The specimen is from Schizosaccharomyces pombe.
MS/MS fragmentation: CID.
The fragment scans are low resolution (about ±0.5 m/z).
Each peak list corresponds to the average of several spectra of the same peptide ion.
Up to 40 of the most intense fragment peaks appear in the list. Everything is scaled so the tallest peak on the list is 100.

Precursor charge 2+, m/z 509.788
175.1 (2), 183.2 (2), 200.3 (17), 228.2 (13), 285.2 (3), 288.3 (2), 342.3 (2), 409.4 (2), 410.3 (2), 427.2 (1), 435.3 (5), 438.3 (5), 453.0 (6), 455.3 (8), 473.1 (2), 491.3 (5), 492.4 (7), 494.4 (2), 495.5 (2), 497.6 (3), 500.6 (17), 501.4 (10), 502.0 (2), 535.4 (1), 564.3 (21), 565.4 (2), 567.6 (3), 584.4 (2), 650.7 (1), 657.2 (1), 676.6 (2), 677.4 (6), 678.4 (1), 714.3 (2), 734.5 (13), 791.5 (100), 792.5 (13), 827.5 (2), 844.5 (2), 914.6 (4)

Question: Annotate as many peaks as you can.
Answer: y3 (435.3); y4 (564.3); y5 (677.4); y6 (734.5); y7 (791.5); y8 2+ (453.0); b2 (228.2); b3 (285.2); b5 (455.3); b6 (584.4); b8 (844.5); b5-NH3 (438.3); b7-NH3 (714.3); a2 (200.3); p-H2O 2+ (500.6); y4 isotope (565.4); y5 isotope (678.4); y7 isotope (792.5)

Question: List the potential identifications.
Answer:
1. NLGGLEFLR | 99%

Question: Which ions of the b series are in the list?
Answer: b2, b3, b5, b6 and b8.

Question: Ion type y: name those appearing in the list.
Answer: y3, y4, y5, y6, y7 and y8.